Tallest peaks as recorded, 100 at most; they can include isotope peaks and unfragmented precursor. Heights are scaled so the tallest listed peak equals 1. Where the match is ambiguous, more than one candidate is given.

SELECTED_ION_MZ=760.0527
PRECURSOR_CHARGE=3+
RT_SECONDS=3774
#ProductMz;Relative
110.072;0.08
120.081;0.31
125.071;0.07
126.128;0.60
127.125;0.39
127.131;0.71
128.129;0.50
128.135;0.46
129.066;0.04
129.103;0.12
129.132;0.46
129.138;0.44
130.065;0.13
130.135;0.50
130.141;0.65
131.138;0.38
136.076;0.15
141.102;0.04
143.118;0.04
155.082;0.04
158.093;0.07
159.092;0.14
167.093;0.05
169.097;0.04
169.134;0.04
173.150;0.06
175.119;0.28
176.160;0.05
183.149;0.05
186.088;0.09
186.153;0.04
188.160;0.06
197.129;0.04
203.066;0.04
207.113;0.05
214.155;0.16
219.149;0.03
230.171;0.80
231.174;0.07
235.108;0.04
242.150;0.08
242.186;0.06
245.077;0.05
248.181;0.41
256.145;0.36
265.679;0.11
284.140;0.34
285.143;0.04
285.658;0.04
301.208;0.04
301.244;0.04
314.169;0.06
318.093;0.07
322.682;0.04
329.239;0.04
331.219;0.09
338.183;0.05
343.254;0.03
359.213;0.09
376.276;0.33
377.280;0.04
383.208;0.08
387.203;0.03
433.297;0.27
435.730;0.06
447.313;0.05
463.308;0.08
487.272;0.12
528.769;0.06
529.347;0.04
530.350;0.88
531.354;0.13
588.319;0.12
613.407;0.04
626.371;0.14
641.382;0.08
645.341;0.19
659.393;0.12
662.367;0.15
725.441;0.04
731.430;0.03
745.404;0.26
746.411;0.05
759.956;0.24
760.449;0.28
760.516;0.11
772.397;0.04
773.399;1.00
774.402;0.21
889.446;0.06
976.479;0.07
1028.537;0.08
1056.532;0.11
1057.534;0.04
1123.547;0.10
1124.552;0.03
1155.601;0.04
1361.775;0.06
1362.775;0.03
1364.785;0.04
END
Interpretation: [TMT6plex]-EQTGQPWVFSDDEPGK[TMT6plex]
Assignment confidence: 99%
Modifications: a TMT 6/10/11-plex tag on the N-terminus and a TMT 6/10/11-plex tag on K16 | Formula: C96[13C]8H154N22[15N]2O33 | Precursor neutral mass: 2277.136 Da
Labelled peaks: immonium F 120.081, tag reporter 126.128, tag reporter 127.125, tag reporter 127.131, tag reporter 128.129, tag reporter 128.135, tag reporter 129.132, tag reporter 129.138, tag reporter 130.135, tag reporter 130.141, tag reporter 131.138, internal-PG 155.082, internal-GQ-CO 158.093, immonium W 159.092, internal-GQ 186.088, internal-SD 203.066, internal-FS-CO 207.113, cleaved tag 230.171, cleaved tag isotope 231.174, internal-FS 235.108, internal-DE 245.077, internal-PW-CO 256.145, y3++ 265.679, internal-PW 284.140, internal-PW isotope 285.143, internal-SDD 318.093, a1 331.219, b1 359.213, y1 376.276, y1 isotope 377.280, internal-PWV 383.208, y2 433.297, b2 487.272, y3 530.350, y3 isotope 531.354, b3 588.319, y4-H2O 641.382, b4 645.341, y4 659.393, a5 745.404, a5 isotope 746.411, b5 773.399, b5 isotope 774.402, y6 889.446, y7 976.479, a7 1028.537, b7 1056.532, b7 isotope 1057.534, y8 1123.547, y8 isotope 1124.552, b8 1155.601

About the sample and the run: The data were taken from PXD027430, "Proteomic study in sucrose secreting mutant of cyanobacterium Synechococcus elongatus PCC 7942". The sample was obtained from Synechococcus elongatus PCC 7942 = FACHB-805. Conditions of this sample: strain: PCC 7942. The protease used was trypsin. Instrument for these spectra: Q Exactive HF.